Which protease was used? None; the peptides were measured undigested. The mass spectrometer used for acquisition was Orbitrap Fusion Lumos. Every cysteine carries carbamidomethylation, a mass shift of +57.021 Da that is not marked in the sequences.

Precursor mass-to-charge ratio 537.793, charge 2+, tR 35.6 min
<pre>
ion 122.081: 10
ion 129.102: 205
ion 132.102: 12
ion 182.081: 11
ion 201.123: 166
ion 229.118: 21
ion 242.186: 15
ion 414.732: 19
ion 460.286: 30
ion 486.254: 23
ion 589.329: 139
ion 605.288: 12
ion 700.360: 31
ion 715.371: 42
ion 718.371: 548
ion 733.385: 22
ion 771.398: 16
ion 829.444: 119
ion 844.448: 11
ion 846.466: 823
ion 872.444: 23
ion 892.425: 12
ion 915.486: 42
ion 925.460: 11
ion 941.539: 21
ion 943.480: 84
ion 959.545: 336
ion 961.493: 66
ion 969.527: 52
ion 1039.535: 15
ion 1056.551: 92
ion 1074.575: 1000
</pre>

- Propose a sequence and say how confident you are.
  - DLKEERTAL - 0.99

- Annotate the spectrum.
  132.102 is y1 | 201.123 is a2 | 229.118 is b2 | 242.186 is internal LK | 414.732 is y7-H2O²⁺ | 460.286 is y4 | 486.254 is b4 | 589.329 is y5 | 700.360 is y6-H2O | 718.371 is y6 | 771.398 is b6 | 829.444 is y7-NH3 | 844.448 is a7 | 846.466 is y7 | 872.444 is b7 | 915.486 is a8 | 941.539 is y8-H2O | 943.480 is b8 | 959.545 is y8 | 1074.575 is precursor

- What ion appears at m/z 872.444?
  For m/z 872.444, the assignment is b7: the first 7 residues (DLKEERT), charge 1+.

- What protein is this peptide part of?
  IQ domain-containing protein E (IQCE, Q6IPM2, Homo sapiens), residues 399 to 407.

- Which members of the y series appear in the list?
  y1, y4, y5, y6, y7 and y8.